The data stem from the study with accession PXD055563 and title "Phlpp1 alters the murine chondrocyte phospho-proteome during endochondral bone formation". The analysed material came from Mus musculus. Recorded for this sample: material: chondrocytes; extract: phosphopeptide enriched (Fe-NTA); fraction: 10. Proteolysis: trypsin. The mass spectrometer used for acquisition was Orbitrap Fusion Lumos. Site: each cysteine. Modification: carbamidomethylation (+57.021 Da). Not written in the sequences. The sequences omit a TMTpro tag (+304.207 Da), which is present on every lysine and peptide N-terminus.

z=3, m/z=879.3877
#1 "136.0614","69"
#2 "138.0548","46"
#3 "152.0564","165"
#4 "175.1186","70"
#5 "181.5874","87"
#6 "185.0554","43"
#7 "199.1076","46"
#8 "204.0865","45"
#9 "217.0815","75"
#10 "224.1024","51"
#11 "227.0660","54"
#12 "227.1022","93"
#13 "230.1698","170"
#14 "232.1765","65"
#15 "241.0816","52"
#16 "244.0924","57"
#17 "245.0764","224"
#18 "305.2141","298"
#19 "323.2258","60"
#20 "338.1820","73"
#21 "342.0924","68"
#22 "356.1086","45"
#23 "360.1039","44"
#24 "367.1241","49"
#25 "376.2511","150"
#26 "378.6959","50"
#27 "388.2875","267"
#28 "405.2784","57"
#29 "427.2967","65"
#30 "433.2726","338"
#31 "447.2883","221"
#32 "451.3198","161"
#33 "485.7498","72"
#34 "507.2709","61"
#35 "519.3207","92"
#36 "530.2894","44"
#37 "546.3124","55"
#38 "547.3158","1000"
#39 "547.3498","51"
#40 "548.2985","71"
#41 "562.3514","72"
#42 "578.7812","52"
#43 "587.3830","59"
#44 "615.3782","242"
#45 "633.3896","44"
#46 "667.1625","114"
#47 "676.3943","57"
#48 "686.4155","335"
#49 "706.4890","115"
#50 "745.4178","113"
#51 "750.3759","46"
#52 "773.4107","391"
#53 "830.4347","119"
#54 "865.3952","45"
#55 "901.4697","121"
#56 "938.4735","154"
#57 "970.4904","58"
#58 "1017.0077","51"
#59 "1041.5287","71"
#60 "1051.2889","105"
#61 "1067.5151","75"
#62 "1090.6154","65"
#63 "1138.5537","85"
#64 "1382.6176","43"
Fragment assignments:
mz,ion
938.4735,y5
1067.5151,y6 +E
1138.5537,y7 +A
1382.6176,y9 +ED
433.2726,b1 +Q
547.3158,b2 +N
773.4107,b4 +PE
901.4697,b5 +Q
245.0764,y2-H2O
530.2894,b2-NH3
970.4904,b6-H3PO4
1041.5287,b7-H3PO4
1017.0077,b13-H3PO4 2+
405.2784,a1
519.3207,a2
745.4178,a4
342.0924,DED-H2O internal
360.1039,DED internal
615.3782,AEK-H2O internal
633.3896,AEK internal
676.3943,EKN internal
305.2141,intact tag
Candidate sequences:
1) QNPEQS(ph)ADEDAEKNEED - 99%
Chemical formula: C91[13C]14H165N24[15N]4O48P
Calculated monoisotopic mass: 2635.1420 Da
Matched intensity: 49%
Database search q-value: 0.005
Organism: Mus musculus
Measured neutral mass: 2635.141 Da
Specificity: one end was not made by the enzyme
Residues whose order the peaks leave open: P3-E4, S6-D8, E9-D10, K13-D17